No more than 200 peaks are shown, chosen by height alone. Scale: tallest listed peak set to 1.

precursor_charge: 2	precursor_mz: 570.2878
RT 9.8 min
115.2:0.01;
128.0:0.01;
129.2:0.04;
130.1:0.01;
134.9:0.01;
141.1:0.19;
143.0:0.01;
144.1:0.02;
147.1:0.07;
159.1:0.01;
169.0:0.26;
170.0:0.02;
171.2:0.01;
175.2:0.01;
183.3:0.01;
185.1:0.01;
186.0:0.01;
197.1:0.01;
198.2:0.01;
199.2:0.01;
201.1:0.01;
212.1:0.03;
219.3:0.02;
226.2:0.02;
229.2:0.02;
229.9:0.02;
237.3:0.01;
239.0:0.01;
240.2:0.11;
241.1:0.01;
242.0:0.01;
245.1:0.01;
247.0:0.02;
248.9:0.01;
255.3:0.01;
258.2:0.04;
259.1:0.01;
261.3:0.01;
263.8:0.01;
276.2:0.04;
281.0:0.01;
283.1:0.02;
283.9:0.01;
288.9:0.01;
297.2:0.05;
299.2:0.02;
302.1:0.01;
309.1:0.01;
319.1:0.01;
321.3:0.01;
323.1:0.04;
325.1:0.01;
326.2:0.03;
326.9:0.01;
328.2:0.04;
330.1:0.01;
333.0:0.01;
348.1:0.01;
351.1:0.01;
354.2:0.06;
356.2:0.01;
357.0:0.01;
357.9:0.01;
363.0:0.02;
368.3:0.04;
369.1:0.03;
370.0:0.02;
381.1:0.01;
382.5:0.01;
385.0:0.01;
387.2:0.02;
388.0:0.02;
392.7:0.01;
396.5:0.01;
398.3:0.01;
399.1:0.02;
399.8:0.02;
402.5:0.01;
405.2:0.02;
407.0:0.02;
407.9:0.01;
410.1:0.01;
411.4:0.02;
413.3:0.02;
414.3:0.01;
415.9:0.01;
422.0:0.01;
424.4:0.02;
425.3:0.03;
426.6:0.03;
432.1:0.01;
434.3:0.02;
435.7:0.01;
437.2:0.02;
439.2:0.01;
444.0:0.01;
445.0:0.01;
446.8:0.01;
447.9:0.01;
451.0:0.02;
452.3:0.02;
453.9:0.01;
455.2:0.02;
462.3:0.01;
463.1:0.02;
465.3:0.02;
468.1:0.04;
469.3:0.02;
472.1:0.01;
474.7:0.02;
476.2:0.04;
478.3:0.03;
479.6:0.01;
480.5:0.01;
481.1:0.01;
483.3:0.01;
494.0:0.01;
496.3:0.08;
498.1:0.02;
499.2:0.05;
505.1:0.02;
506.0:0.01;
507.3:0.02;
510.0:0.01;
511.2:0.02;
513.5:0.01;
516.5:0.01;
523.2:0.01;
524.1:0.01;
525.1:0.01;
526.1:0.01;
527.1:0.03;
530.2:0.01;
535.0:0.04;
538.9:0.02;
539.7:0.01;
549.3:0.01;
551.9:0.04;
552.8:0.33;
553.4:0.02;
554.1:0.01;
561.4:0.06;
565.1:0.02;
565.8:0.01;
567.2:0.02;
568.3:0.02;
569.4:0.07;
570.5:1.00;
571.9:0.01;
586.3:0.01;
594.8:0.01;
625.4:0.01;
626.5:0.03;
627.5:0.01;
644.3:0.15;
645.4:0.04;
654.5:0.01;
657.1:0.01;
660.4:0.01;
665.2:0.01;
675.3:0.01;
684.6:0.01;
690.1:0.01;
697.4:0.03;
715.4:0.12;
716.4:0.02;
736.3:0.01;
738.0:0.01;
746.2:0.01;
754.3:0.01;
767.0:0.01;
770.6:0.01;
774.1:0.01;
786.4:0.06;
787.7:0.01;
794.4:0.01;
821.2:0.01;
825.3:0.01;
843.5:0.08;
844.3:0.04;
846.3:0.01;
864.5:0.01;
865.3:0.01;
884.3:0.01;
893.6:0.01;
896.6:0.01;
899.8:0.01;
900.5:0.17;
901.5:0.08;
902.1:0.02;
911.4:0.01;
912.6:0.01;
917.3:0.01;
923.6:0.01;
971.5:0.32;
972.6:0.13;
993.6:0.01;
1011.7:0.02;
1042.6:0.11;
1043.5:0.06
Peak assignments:
971.5  y11
169.0  b2
141.1  a2
900.5  y10
644.3  y6
972.6  y11 M+1
715.4  y7
1042.6  y12
240.2  b3
901.5  y10 M+1
496.3  b7
843.5  y9
147.1  y1
1043.5  y12 M+1
354.2  b5
561.4  parent-H2O^2
786.4  y8
297.2  b4
476.2  y4
129.2  y1-H2O
645.4  y6 M+1
276.2  y2
258.2  y2-H2O
844.3  y9 M+1
425.3  b6
212.1  a3
697.4  y7-H2O
478.3  b7-H2O
326.2  a5
716.4  y7 M+1
405.2  y3
864.5  b11
865.3  b11 M+1
Likeliest peptide: PAAGGAAPAAEEK (0.99)
PTMs: none; Theoretical neutral mass: 1138.5619 Da; Explained intensity: 41%; Cleavages seen: 11 of 12; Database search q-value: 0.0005; Protein: Large ribosomal subunit protein bL12 (rplL, B8I5N1); Protein positions: 46-58; Protein's organism: Ruminiclostridium cellulolyticum; Precursor neutral mass: 1138.561 Da; Order not shown by the fragments: P8-A9

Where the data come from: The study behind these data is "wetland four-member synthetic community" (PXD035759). Recorded for this sample: organism: Ruminiclostridium cellulolyticum + Desulfovibrio vulgaris + Methanospirillum hungatei + Methanosaeta concilii; strain: H10 + Hildenborough + JF-1 + GP6; material: cells (quad-culture cell pellet); medium: modified VM medium with 10 g/L cellulose. Cleavage enzyme: trypsin. Mass spectrometer LTQ Orbitrap Elite, fragmentation HCD. Fragment masses are of low resolution, good to about 0.5 m/z.